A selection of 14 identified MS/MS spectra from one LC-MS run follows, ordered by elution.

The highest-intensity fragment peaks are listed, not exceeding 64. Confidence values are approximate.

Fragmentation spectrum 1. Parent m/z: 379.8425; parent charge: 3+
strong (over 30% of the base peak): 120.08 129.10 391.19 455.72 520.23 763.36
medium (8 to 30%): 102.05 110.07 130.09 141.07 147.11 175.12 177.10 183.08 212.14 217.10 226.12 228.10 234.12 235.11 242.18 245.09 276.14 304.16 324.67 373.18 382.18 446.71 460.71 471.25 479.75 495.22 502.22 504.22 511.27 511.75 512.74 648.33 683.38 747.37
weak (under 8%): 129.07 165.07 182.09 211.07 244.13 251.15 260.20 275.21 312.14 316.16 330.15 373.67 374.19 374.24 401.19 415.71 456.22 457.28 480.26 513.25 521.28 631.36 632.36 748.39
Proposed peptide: (+42.01)-ANFDKESER
Probability correct: 99%
Peaks accounted for:
102.05	immonium E
120.08	immonium F
175.12	y1
211.07	b2-NH3
228.10	b2
244.13	DK internal
304.16	y2
316.16	y5-NH3++
324.67	y5++
373.67	y6-NH3++
382.18	y6++
391.19	y3
446.71	y7-H2O++
455.72	y7++
502.22	y4-H2O
504.22	y8-NH3++
512.74	y8++
520.23	y4
648.33	y5
763.36	y6

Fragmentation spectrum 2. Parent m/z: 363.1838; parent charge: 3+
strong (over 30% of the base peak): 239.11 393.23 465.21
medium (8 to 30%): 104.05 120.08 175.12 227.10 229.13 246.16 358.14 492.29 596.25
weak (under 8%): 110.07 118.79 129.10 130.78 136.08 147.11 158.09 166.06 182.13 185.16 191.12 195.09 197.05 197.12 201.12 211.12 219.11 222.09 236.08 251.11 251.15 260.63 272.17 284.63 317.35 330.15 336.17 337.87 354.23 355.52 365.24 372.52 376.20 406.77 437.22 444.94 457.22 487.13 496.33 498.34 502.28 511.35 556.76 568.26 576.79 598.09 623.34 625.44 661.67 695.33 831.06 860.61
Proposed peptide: THPEMVFAR
Probability correct: 99%
Peaks accounted for:
104.05	immonium M
110.07	immonium H
120.08	immonium F
158.09	y1-NH3
175.12	y1
191.12	FA-CO internal
197.12	y3++
211.12	a2
219.11	FA internal
227.10	PE internal
229.13	y2-NH3
239.11	b2
246.16	y2
336.17	b3
358.14	PEM internal
376.20	y3-NH3
393.23	y3
437.22	a4
457.22	b8++
465.21	b4
492.29	y4
596.25	b5
695.33	b6

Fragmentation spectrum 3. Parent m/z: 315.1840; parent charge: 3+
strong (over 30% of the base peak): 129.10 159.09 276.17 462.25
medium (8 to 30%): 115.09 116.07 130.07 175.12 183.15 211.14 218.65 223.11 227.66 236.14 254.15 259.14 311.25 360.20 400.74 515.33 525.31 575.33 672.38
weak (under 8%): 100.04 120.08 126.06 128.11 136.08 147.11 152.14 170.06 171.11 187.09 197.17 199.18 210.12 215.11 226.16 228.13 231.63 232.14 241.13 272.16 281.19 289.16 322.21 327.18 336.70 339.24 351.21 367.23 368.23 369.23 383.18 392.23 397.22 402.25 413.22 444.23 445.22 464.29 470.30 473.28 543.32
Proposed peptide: (+42.01)-TKPIWTR
Probability correct: 99%
Peaks accounted for:
116.07	a1
159.09	immonium W
175.12	y1
183.15	PI-CO internal
211.14	PI internal
223.11	y3-NH3++
226.16	KP internal
231.63	y3++
254.15	b2-H2O
259.14	y2-NH3
272.16	b2
276.17	y2
336.70	y5++
339.24	KPI internal
351.21	b3-H2O
392.23	y6-NH3++
397.22	PIW internal
400.74	y6++
444.23	y3-H2O
445.22	y3-NH3
462.25	y3
464.29	b4-H2O
575.33	y4
672.38	y5

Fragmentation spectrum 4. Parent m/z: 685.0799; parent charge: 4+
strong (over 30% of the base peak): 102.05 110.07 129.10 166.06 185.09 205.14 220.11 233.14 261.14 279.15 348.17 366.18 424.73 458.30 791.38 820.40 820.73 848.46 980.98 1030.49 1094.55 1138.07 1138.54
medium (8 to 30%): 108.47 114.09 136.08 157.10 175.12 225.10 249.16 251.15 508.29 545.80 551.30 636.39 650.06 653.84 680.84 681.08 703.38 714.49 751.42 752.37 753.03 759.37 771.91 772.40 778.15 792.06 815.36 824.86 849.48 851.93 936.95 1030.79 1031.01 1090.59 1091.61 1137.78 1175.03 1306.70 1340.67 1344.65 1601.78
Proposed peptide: (+42.01)-VHSPSGAVEEC(+57.02)HVSELEPDKYAVR
Probability correct: 99%
Peaks accounted for:
102.05	immonium E
110.07	immonium H
114.09	a1
136.08	immonium Y
157.10	SP-CO internal
175.12	y1
185.09	SP internal
225.10	HS internal
251.15	a2
261.14	b2-H2O
279.15	b2
348.17	b3-H2O
366.18	b3
424.73	y7++
508.29	y4
545.80	y9++
636.39	y5
653.84	y11++
759.37	b8-H2O
771.91	y13++
791.38	y21+++
815.36	b15-H2O++
820.40	y22+++
848.46	y7
851.93	y14++
980.98	y16++
1030.49	y17++
1090.59	y9

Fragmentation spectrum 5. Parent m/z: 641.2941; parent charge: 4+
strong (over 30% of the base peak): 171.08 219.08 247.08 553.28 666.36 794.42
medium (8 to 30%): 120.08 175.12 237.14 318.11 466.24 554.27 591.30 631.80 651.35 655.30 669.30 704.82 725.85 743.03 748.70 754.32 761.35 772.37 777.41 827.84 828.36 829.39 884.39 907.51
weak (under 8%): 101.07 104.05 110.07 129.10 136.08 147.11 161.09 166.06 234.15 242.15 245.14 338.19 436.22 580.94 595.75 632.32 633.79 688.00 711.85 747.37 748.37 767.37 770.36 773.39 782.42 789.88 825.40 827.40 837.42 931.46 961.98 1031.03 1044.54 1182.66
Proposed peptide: DMAPSHC(+57.02)AEHKDQFLQLSQYR with an M+1 precursor
Probability correct: 85%
Peaks accounted for:
101.07	immonium Q
104.05	immonium M
110.07	immonium H
120.08	immonium F
136.08	immonium Y
175.12	y1
219.08	a2
242.15	LQ internal
247.08	b2
318.11	b3
338.19	y2
466.24	y3
553.28	y4
666.36	y5
748.70	y18+++
754.32	b13++
772.37	y19+++
773.39	y12-NH3++
777.41	y6-NH3
794.42	y6
827.84	b14++
837.42	y13-H2O++
884.39	b15++
907.51	y7
961.98	y15++

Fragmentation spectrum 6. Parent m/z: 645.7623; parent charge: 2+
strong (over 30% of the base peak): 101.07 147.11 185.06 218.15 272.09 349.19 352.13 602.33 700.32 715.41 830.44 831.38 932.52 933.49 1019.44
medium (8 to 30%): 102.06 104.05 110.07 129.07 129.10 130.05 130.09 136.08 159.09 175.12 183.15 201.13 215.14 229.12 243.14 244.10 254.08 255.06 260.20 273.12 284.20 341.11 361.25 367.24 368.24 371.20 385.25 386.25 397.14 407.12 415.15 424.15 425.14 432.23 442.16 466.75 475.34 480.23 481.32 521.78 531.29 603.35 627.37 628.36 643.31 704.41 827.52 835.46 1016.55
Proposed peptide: (+42.01)-DNSTMGYMMAK
Probability correct: 99%
Peaks accounted for:
104.05	immonium M
129.10	y1-H2O
130.05	a1
130.09	y1-NH3
136.08	immonium Y
147.11	y1
201.13	y2-NH3
218.15	y2
244.10	a2
254.08	b2-H2O
255.06	b2-NH3
272.09	b2
341.11	b3-H2O
349.19	y3
352.13	MGY internal
480.23	y4
700.32	y6
1019.44	y9

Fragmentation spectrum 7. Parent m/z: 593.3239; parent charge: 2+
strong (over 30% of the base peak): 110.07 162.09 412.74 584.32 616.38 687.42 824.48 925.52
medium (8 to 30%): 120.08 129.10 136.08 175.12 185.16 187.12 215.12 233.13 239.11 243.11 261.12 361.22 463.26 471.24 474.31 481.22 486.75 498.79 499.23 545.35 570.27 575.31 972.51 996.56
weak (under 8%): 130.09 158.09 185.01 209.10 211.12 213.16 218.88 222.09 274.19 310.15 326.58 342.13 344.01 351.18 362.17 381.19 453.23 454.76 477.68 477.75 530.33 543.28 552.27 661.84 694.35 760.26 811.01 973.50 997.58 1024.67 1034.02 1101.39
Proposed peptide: (+42.01)-FATHAAALSVR
Probability correct: 99%
Peaks accounted for:
110.07	immonium H
120.08	immonium F
158.09	y1-NH3
162.09	a1
175.12	y1
209.10	HA internal
211.12	TH-CO internal
233.13	a2
239.11	TH internal
243.11	b2-H2O
261.12	b2
274.19	y2
310.15	ATH internal
361.22	y3
362.17	b3
381.19	ATHA internal
412.74	y8++
454.76	y9-NH3++
463.26	y9++
471.24	a4
474.31	y4
481.22	b4-H2O
498.79	y10++
499.23	b4
545.35	y5
570.27	b5
584.32	precursor-H2O++
616.38	y6
687.42	y7
824.48	y8
925.52	y9
996.56	y10

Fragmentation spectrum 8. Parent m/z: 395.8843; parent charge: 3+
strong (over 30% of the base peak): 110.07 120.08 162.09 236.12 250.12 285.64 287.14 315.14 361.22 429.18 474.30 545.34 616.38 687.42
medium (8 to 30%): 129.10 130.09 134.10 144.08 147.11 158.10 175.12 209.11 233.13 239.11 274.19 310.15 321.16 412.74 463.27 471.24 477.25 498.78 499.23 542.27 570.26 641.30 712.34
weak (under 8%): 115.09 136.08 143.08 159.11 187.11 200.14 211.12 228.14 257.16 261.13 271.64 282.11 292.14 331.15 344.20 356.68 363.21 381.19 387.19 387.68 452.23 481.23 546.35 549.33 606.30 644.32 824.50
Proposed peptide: (+42.01)-FATHAAALSVR
Probability correct: 99%
Peaks accounted for:
110.07	immonium H
115.09	AA-CO internal
120.08	immonium F
143.08	AA internal
159.11	SV-CO internal
162.09	a1
175.12	y1
187.11	SV internal
209.11	HA internal
211.12	TH-CO internal
233.13	a2
239.11	TH internal
250.12	b4++
257.16	y2-NH3
261.13	b2
274.19	y2
285.64	b5++
310.15	ATH internal
321.16	b6++
344.20	y3-NH3
356.68	b7++
361.22	y3
412.74	y8++
463.27	y9++
474.30	y4
481.23	b4-H2O
498.78	y10++
499.23	b4
545.34	y5
570.26	b5
616.38	y6
641.30	b6
687.42	y7
712.34	b7

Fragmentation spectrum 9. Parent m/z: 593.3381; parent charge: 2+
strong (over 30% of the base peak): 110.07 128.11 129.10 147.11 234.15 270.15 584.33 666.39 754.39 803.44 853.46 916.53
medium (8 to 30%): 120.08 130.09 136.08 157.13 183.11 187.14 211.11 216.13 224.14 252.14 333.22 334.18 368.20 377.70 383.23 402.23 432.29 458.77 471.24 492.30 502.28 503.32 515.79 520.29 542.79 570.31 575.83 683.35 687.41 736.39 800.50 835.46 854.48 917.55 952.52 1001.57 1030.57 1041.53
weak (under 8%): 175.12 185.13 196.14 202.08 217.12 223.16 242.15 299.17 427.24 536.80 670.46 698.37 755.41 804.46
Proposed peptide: (+42.01)-LNLHYAVVSK
Probability correct: 99%
Peaks accounted for:
110.07	immonium H
128.11	a1
129.10	y1-H2O
130.09	y1-NH3
136.08	immonium Y
147.11	y1
216.13	y2-H2O
217.12	y2-NH3
234.15	y2
242.15	a2
252.14	b2-H2O
270.15	b2
333.22	y3
334.18	YAV internal
377.70	b6++
383.23	b3
402.23	y7++
427.24	b7++
432.29	y4
458.77	y8++
471.24	HYAV internal
492.30	a4
502.28	b4-H2O
503.32	y5
515.79	y9++
520.29	b4
584.33	precursor-H2O++
666.39	y6
683.35	b5
736.39	b6-H2O
754.39	b6
803.44	y7
835.46	b7-H2O
853.46	b7
916.53	y8
952.52	b8
1030.57	y9

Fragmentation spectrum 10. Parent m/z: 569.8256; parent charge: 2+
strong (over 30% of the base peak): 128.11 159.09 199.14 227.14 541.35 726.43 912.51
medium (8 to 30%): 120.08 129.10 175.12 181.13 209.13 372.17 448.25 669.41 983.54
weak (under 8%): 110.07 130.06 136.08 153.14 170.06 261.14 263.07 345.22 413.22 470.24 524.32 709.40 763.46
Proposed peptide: (+42.01)-LAWGQPVGLR
Probability correct: 99%
Peaks accounted for:
128.11	a1
159.09	immonium W
175.12	y1
199.14	a2
209.13	b2-H2O
227.14	b2
345.22	y3
372.17	WGQ internal
413.22	b3
448.25	y8-NH3++
470.24	b4
524.32	y5-NH3
541.35	y5
669.41	y6
709.40	y7-NH3
726.43	y7
912.51	y8
983.54	y9

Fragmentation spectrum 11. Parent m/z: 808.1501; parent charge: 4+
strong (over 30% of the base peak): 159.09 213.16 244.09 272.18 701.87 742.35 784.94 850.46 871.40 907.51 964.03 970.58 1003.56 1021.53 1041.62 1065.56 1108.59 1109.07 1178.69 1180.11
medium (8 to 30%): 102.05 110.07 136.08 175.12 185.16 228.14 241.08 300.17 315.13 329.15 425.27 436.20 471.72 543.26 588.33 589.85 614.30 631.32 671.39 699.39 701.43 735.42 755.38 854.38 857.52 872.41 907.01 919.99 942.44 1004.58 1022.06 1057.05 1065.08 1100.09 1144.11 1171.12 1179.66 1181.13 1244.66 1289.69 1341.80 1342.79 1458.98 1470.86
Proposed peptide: WINEAQEAASSDN(+0.98)IMVQYHALGVLYHLR
Probability correct: 95%
Peaks accounted for:
102.05	immonium E
110.07	immonium H
136.08	immonium Y
159.09	immonium W
175.12	y1
185.16	VL-CO internal
213.16	VL internal
228.14	IN internal
244.09	NE internal
272.18	a2
300.17	b2
315.13	NEA internal
329.15	EAQ internal
425.27	y3
543.26	b4
588.33	y4
589.85	y10++
614.30	b5
671.39	y11++
701.43	y5
735.42	y12++
742.35	b6
784.94	y13++
850.46	y14++
854.38	b7-NH3
857.52	y7
871.40	b7
907.01	y15++
942.44	b8
970.58	y8
1022.06	y17++
1041.62	y9
1057.05	y18-NH3++
1065.56	y18++
1109.07	y19++
1171.12	y21-H2O++
1178.69	y10
1180.11	y21++

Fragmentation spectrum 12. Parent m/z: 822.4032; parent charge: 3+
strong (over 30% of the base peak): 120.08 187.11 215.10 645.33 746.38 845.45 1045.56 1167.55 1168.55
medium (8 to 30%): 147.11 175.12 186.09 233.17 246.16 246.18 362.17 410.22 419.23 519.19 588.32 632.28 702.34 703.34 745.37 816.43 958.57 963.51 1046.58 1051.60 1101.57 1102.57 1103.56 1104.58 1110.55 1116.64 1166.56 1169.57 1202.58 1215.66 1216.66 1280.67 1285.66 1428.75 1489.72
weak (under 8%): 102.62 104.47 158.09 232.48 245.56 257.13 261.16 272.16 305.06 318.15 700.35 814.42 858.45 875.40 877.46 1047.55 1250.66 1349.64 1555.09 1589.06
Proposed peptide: NAADM(+15.99)ILLDDNFASIVTGVEQGR
Probability correct: 99%
Peaks accounted for:
120.08	immonium F
158.09	a2
175.12	y1
186.09	b2
257.13	b3
272.16	ASI internal
419.23	FASI internal
519.19	b5
588.32	y5
632.28	b6
645.33	y6
745.37	b7
746.38	y7
845.45	y8
858.45	b8
1045.56	y10
1047.55	y19++
1167.55	y22-NH3++
1349.64	b12

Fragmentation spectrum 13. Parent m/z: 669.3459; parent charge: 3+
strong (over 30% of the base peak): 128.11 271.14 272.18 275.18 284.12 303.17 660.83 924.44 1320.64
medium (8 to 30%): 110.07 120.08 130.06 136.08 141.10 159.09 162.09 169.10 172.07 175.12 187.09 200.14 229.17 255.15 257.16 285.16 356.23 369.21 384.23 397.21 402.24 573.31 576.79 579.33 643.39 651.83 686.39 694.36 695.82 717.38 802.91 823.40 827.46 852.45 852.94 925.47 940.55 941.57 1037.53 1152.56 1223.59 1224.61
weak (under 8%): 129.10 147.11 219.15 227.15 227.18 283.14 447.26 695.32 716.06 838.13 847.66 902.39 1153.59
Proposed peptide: (+42.01)-LFVGNLPADITEDEFKR
Probability correct: 99%
Peaks accounted for:
120.08	immonium F
128.11	a1
141.10	PA-CO internal
169.10	PA internal
172.07	GN internal
175.12	y1
271.14	VGN internal
275.18	a2
284.12	PAD internal
285.16	b2-H2O
303.17	b2
384.23	b3-H2O
397.21	LPAD internal
402.24	b3
573.31	b5
576.79	y9++
579.33	y4
651.83	y11-H2O++
660.83	y11++
686.39	b6
694.36	y5
717.38	y12++
802.91	y14++
823.40	y6
852.45	y15++
924.44	y7
1037.53	y8
1152.56	y9
1223.59	y10
1320.64	y11

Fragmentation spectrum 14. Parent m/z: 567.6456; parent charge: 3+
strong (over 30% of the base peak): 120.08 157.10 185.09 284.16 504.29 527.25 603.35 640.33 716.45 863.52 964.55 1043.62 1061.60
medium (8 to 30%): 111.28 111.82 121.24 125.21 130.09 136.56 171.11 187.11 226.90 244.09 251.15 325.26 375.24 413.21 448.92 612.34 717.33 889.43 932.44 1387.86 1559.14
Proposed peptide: (+42.01)-AAVENLPTFLVELSR
Probability correct: 99%
Peaks accounted for:
120.08	immonium F
157.10	a2
171.11	AV internal
185.09	b2
244.09	EN internal
284.16	b3
375.24	y3
413.21	b4
504.29	y4
527.25	b5
603.35	y5
612.34	a6
640.33	b6
716.45	y6
863.52	y7
964.55	y8
1061.60	y9

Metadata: Sample origin: Homo sapiens. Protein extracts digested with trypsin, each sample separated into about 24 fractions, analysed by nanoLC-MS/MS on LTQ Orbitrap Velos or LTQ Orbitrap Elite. Protease: trypsin. Fragmentation was done with HCD.